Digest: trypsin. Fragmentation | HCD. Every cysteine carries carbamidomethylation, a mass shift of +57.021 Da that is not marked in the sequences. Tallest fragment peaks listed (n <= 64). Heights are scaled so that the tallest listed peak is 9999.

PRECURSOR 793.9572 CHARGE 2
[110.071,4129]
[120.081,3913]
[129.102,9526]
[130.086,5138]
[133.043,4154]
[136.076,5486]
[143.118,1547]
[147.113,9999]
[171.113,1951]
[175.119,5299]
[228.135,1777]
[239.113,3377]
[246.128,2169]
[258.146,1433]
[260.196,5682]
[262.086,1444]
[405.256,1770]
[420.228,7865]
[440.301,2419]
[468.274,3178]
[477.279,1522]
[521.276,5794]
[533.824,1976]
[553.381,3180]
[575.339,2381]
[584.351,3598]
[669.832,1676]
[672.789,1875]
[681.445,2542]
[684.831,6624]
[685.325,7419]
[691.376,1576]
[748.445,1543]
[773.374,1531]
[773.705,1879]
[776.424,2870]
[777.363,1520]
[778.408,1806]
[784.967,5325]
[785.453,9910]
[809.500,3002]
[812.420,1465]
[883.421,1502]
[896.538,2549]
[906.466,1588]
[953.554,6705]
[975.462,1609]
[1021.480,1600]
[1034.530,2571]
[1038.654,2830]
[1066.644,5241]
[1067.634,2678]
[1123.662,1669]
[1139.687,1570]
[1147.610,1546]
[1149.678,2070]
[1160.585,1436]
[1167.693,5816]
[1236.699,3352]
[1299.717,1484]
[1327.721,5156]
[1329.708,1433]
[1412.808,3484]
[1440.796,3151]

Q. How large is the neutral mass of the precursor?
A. First m/z − 1.00728, then × 2: 1585.900 Da.

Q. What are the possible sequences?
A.
  RIAVIGAGASGLTCIK - 99%

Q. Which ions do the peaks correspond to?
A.
147.113,y1
260.196,y2
420.228,y3
521.276,y4
691.376,y6
778.408,y7
906.466,y9
1034.530,y11
1147.610,y12
440.301,b4
553.381,b5
681.445,b7
809.500,b9
405.256,b9++
896.538,b10
953.554,b11
477.279,b11++
1066.644,b12
533.824,b12++
1167.693,b13
584.351,b13++
1327.721,b14
1440.796,b15
129.102,y1-H2O
130.086,y1-NH3
1299.717,y14-H2O
1412.808,y15-H2O
468.274,b11-H2O++
1149.678,b13-H2O
575.339,b13-H2O++
1139.687,a13
785.453,precursor-NH3++
143.118,int. AV-CO
171.113,int. AV
258.146,int. SGL
262.086,int. TC
133.043,immonium C(cam)

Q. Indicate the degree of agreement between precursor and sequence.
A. Calculated m/z 793.9560 implies an error of +1.5 ppm.

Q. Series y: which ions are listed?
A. y1, y2, y3, y4, y6, y7, y9, y11 and y12.

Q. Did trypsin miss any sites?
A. 1 in total, after R1.

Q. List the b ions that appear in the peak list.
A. b4, b5, b7, b9, b10, b11, b12, b13, b14 and b15.